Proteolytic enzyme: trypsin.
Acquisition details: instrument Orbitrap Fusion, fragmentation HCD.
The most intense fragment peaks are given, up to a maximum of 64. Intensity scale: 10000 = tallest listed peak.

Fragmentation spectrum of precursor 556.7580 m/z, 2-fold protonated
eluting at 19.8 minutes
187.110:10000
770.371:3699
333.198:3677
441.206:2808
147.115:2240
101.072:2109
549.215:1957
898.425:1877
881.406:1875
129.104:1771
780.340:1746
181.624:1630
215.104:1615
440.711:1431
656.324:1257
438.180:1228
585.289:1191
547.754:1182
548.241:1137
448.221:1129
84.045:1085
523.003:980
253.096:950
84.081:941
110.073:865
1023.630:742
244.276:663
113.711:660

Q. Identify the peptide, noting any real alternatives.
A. DVQNAHDWK
Assignment confidence: 0.99

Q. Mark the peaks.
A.
147.115 → y1
333.198 → y2
448.221 → y3
585.289 → y4
656.324 → y5
770.371 → y6
898.425 → y7
215.104 → b2
780.340 → b7
129.104 → y1-H2O
881.406 → y7-NH3
440.711 → y7-H2O²⁺
441.206 → y7-NH3²⁺
187.110 → a2
547.754 → prec-H2O²⁺
548.241 → prec-NH3²⁺
253.096 → HD internal
438.180 → NAHD internal
84.045 → imm Q-NH3
84.081 → imm K-NH3
101.072 → imm Q
110.073 → imm H

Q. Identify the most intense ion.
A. You are looking at a2 at m/z 187.110, which corresponds to the first 2 residues (DV), charge 1+, minus CO.

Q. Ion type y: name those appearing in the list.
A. y1, y2, y3, y4, y5, y6 and y7.

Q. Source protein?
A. Photosystem I chlorophyll a/b-binding protein 5, chloroplastic (LHCA5, Q9C639), residues 195 to 203.

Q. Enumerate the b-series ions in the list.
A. b2 and b7.